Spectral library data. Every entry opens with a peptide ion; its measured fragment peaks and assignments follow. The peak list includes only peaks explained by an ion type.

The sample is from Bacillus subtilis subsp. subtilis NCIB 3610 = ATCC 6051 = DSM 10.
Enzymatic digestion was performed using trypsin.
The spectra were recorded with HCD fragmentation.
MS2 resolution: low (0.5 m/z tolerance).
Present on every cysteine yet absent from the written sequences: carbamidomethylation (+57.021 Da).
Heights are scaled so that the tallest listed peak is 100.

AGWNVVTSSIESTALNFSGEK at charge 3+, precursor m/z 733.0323
284.1, 18 = y5 2+
315.2, 30 = b3
333.1, 27 = y3
412.2, 22 = b4-NH3
420.1, 46 = y4
429.2, 41 = b4
430.2, 16 = b4 isotope
528.2, 68 = b5
529.2, 30 = b5 isotope
567.2, 40 = y5
568.2, 20 = y5 isotope
599.3, 22 = a6
607.2, 33 = b12-H2O 2+
610.3, 23 = b6-NH3
627.2, 34 = b6
681.3, 87 = y6
682.2, 46 = y6 isotope
728.1, 18 = b7
794.3, 100 = y7
795.3, 59 = y7 isotope
865.3, 72 = y8
966.3, 33 = y9
967.4, 18 = y9 isotope
1053.5, 49 = y10
1182.6, 32 = y11
1183.4, 29 = y11 isotope
How sure: 99%

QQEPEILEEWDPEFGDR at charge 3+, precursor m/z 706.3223
257.1, 5 = b2
312.2, 5 = y5 2+
347.2, 8 = y3
360.8, 35 = y6 2+
368.1, 6 = b3-H2O
386.2, 9 = b3
476.1, 4 = y4-H2O
494.2, 22 = y4
495.2, 6 = y4 isotope
594.3, 8 = b5-H2O
595.2, 9 = b5-NH3
612.2, 10 = b5
623.2, 10 = y5
624.2, 4 = y5 isotope
720.2, 100 = y6
721.2, 49 = y6 isotope
725.2, 23 = b6
835.3, 23 = y7
836.3, 11 = y7 isotope
838.3, 9 = b7
839.3, 7 = b7 isotope
967.3, 6 = b8
1021.4, 12 = y8
1096.4, 6 = b9
1150.5, 7 = y9
1151.5, 6 = y9 isotope
How sure: 99%

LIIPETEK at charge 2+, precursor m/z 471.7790
227.2, 100 = b2
276.0, 12 = y2
322.1, 10 = b3-H2O
377.2, 25 = y3
462.9, 13 = prec-H2O 2+
603.2, 98 = y5
604.2, 22 = y5 isotope
716.3, 68 = y6
717.4, 40 = y6 isotope
How sure: 99%

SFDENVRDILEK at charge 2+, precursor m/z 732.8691
207.1, 100 = a2
235.1, 27 = b2
258.1, 60 = y2-H2O
276.1, 45 = y2
350.1, 17 = b3
389.2, 26 = y3
482.2, 15 = b8 2+
502.3, 23 = y4
558.3, 14 = y9 2+
689.2, 6 = y11 2+
773.6, 16 = y6
848.2, 6 = b7
872.5, 8 = y7
963.4, 57 = b8
964.4, 16 = b8 isotope
986.5, 9 = y8
987.4, 7 = y8 isotope
1048.5, 14 = a9
1076.4, 33 = b9
1077.5, 11 = b9 isotope
1115.5, 13 = y9
1116.6, 6 = y9 isotope
1189.5, 28 = b10
1190.5, 17 = b10 isotope
How sure: 99%

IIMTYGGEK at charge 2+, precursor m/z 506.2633
227.2, 24 = b2
258.1, 4 = y2-H2O
276.2, 5 = y2
333.2, 8 = y3
390.2, 21 = y4
391.2, 3 = y4 isotope
553.2, 22 = y5
554.2, 4 = y5 isotope
654.2, 31 = y6
655.4, 6 = y6 isotope
708.3, 3 = a7
736.3, 2 = b7
767.3, 8 = y7-H2O
785.3, 100 = y7
786.4, 21 = y7 isotope
898.4, 19 = y8
899.5, 5 = y8 isotope
How sure: 99%